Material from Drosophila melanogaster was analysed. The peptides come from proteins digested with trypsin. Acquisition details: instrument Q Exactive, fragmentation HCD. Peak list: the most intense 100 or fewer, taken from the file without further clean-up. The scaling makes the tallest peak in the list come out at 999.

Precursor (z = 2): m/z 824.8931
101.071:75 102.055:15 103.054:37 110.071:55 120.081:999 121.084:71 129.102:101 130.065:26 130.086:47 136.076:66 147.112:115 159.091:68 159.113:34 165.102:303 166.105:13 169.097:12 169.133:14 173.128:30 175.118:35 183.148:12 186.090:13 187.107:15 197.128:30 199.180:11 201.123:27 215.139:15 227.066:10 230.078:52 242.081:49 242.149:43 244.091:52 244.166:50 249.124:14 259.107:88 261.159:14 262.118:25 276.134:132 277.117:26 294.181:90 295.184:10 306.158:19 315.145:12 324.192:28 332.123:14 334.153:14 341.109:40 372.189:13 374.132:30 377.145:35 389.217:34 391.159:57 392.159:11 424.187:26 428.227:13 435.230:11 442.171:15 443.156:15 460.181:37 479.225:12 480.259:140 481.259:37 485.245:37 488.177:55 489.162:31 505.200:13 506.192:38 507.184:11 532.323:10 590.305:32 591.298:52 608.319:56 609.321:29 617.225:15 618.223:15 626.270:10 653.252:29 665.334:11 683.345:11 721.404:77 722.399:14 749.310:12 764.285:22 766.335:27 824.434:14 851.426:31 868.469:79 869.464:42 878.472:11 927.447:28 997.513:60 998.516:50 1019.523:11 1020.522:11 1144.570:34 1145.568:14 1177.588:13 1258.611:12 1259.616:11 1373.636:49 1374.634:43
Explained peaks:
147.11: y1 +K
294.18: y2 +F
480.26: y3 +W
608.32: y4 +Q
721.40: y5 +L
868.47: y6 +F
997.51: y7 +E
1144.57: y8 +F
1258.61: y9 +N
1373.64: y10 +D
276.13: b2 +FQ
391.16: b3 +D
505.20: b4 +N
129.10: y1-H2O
130.09: y1-NH3
590.31: y4-H2O
591.30: y4-NH3
259.11: b2-NH3
374.13: b3-NH3
488.18: b4-NH3
764.29: b6-NH3
230.08: int. DN
242.15: int. LQ
244.09: int. QD
249.12: int. FE-CO
261.16: int. FL
262.12: int. NF
277.12: int. FE
306.16: int. WF-CO
315.15: int. QW
334.15: int. WF
377.15: int. DNF
389.22: int. FLQ
424.19: int. FEF
428.23: int. LQW
101.07: immonium Q
102.06: immonium E
120.08: immonium F
159.09: immonium W
121.08: immonium F M+1
295.18: y2 M+1
392.16: b3 M+1
481.26: y3 M+1
609.32: y4 M+1
998.52: y7 M+1
1145.57: y8 M+1
1259.62: y9 M+1
1374.63: y10 M+1
Peptide call: FQDNFEFLQWFK
Confidence: 99%
Error: -0.3 ppm
Share of listed intensity explained: 68%
Bonds covered: 10 of 11
Order taken from the database: F1-Q2